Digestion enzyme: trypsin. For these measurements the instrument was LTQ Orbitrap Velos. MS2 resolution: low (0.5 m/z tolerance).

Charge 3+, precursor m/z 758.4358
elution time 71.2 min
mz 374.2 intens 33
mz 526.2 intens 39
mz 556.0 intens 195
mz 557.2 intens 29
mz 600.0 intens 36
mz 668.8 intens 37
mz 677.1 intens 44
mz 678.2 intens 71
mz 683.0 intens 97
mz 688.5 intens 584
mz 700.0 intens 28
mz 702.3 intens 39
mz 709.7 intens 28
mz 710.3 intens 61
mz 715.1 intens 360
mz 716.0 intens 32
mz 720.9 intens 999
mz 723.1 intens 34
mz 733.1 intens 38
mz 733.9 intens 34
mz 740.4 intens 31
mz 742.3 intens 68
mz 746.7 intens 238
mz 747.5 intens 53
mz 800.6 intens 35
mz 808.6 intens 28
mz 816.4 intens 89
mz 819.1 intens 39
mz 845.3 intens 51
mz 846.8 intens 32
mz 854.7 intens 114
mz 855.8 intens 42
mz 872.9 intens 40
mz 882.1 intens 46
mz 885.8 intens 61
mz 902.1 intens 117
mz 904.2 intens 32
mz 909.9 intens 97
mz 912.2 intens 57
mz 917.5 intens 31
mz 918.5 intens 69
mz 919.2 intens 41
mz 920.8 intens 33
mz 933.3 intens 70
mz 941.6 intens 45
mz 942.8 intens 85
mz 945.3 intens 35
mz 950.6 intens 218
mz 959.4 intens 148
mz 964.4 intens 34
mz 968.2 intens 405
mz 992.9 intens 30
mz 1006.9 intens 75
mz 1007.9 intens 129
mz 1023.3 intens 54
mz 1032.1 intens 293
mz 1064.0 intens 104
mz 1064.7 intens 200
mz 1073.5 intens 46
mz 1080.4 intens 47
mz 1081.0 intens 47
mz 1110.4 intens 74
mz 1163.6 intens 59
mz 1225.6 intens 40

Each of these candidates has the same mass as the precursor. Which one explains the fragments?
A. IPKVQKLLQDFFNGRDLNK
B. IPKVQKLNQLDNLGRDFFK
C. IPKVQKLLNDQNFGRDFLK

A; IPKVQKLLQDFFNGRDLNK. Matched ions (b and y): 18 for A, 10 for B and 12 for C.

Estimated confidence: confident, 99%
Matched peaks: 374.2 y3, 556.0 y9²⁺, 688.5 y17³⁺, 702.3 y6, 715.1 y18-H2O³⁺ or y18-NH3³⁺, 816.4 y7, 854.7 y14²⁺, 909.9 y15-H2O²⁺ or y15-NH3²⁺, 918.5 y15²⁺, 920.8 b8, 950.6 b16²⁺, 959.4 y16-H2O²⁺ or y16-NH3²⁺, 968.2 y16²⁺, 1032.1 y17²⁺, 1064.0 b18²⁺, 1163.6 b10, 1225.6 y10